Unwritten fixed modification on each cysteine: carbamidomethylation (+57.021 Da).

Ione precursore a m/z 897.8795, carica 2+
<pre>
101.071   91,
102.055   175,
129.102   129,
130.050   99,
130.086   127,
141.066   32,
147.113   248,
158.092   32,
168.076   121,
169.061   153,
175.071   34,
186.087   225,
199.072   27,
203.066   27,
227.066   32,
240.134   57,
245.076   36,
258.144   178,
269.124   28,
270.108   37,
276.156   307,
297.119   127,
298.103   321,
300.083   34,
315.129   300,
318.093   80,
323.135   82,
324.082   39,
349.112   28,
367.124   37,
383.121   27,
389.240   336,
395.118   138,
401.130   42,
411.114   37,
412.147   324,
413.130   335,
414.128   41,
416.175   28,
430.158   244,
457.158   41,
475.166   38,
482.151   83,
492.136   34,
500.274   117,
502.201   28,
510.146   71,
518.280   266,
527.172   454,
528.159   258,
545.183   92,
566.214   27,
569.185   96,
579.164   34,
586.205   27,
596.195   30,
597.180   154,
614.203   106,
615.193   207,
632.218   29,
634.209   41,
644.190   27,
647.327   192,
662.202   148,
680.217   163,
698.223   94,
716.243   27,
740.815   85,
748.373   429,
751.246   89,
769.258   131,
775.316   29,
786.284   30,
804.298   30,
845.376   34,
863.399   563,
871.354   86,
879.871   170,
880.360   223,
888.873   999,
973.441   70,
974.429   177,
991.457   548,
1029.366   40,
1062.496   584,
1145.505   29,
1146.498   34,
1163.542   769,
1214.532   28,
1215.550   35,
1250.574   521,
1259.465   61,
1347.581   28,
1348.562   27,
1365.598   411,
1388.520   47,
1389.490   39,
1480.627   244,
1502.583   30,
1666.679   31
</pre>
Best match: QGEDN[+0.9840]STAQDTEELEK
ID confidence: almost certain
Other possibilities: none in contention
Elemental formula: C70H111N19O36; Precursor mass error: +0.3 ppm; Cleavages seen: 15 of 15; Protein: Protein LYRIC (MTDH, Q86UE4); Protein positions: 452-467; Measured neutral mass: 1793.744 Da; Stretches of unproven order: none
Annotated peaks: {"a1": 101.071, "Imm-E": 102.055, "y1-H2O": 129.102, "y1-NH3": 130.086, "y1": 147.113, "a2": 158.092, "b2-H2O": 168.076, "b2-NH3": 169.061, "internal N[+0.9840]S-CO": 175.071, "b2": 186.087, "internal N[+0.9840]S": 203.066, "internal ED-H2O": 227.066, "internal ED": 245.076, "y2-H2O": 258.144, "y2": 276.156, "b3-H2O": 297.119, "b3-NH3": 298.103, "internal DN[+0.9840]S-H2O": 300.083, "b3": 315.129, "internal DN[+0.9840]S": 318.093, "y3": 389.240, "b4-H2O": 412.147, "b4-NH3": 413.130, "internal TAQD": 416.175, "b4": 430.158, "internal DTEE": 475.166, "y4-H2O": 500.274, "y4": 518.280, "b5-H2O": 527.172, "b5-NH3": 528.159, "b5": 545.183, "b6-H2O": 614.203, "b6-NH3": 615.193, "b6": 632.218, "y5": 647.327, "b7-NH3": 716.243, "y13²⁺": 740.815, "y6": 748.373, "b8-H2O": 786.284, "b8": 804.298, "y7": 863.399, "p-H2O²⁺": 888.873, "y8-H2O": 973.441, "y8-NH3": 974.429, "y8": 991.457, "b10-H2O": 1029.366, "y9": 1062.496, "y10": 1163.542, "y11": 1250.574, "b12-H2O": 1259.465, "y12-H2O": 1347.581, "y12-NH3": 1348.562, "y12": 1365.598, "b13-H2O": 1388.520, "b13-NH3": 1389.490, "y13": 1480.627, "b14-NH3": 1502.583, "y15": 1666.679}

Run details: The sample comes from Homo sapiens. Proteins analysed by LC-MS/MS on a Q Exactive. Conditions of this sample: method: Q Exactive, LC-MS/MS. The enzyme used for digestion was trypsin. Ion dissociation was performed by HCD.